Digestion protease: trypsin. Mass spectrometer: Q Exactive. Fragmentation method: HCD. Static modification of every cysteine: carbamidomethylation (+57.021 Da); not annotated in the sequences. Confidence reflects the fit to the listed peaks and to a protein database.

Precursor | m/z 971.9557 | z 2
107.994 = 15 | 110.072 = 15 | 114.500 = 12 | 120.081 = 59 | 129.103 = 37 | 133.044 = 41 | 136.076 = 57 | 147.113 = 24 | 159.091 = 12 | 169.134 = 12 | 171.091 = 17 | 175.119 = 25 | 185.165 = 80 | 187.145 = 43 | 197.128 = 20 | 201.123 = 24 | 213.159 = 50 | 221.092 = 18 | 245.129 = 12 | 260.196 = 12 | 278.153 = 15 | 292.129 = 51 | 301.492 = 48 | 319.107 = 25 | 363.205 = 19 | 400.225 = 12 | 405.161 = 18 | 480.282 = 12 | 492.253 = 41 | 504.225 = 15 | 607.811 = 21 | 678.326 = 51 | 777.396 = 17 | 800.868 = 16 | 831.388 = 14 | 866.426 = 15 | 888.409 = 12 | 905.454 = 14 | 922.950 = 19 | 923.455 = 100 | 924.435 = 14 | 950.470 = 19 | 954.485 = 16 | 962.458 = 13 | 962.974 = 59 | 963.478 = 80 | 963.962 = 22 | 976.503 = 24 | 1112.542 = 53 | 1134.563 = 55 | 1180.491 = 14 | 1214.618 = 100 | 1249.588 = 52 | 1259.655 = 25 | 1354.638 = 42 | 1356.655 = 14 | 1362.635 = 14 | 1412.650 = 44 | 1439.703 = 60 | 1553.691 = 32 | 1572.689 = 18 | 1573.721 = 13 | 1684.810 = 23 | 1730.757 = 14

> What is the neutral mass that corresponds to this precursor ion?
1941.897 Da. Working: subtract the proton mass 1.00728 from the m/z, then multiply by 2.

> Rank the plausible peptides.
LVSACYDGTAQVWDVMK - 0.99

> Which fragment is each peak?
a2 at 185.165; immonium Y at 136.076; y10 at 1134.563; y11 at 1249.588; y5 at 678.326; b2 at 213.159; y12 at 1412.650; y4 at 492.253; immonium C(cam) at 133.044; y1-H2O at 129.103; internal SAC at 319.107; y1 at 147.113; y8 at 976.503; y13 at 1572.689; y6 at 777.396; y2 at 278.153; y15 at 1730.757; y7 at 905.454; immonium W at 159.091